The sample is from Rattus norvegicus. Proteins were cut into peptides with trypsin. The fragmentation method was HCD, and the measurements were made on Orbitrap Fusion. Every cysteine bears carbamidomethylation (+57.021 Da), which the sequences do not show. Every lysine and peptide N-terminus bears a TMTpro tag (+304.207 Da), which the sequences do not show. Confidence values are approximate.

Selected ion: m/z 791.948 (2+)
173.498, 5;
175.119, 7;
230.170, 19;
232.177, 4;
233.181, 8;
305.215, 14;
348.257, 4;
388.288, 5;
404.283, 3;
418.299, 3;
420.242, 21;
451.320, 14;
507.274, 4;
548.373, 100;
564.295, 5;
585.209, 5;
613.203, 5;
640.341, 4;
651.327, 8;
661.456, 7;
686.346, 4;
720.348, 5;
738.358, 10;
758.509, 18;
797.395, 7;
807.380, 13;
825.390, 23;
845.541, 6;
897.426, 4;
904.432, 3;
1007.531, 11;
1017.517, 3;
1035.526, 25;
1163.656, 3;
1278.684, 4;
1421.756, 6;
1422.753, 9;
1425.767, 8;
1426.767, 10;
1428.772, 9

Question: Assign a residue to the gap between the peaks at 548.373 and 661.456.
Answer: That is a gap of 113.083, so it matches leucine or isoleucine (L/I) (residue mass 113.084).

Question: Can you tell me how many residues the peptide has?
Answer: Peptide length = 10 residues.

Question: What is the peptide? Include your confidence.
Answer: DSGSSSPLPK
Est. probability: 99%
Lower-ranked matches: -

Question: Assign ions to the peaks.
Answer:
548.373,y2+
1035.526,b8+
825.390,b6+
420.242,b1+
758.509,y4+
451.320,y1+
305.215,whole tag
807.380,b6-H2O+
1007.531,a8+
738.358,b5+
651.327,b4+
661.456,y3+
797.395,a6+
845.541,y5+
564.295,b3+
720.348,b5-H2O+
507.274,b2+
904.432,b7-H2O+
1163.656,y9+
1017.517,b8-H2O+

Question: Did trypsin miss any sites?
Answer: Missed sites: 0.

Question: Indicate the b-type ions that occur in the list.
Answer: b1, b2, b3, b4, b5, b6 and b8.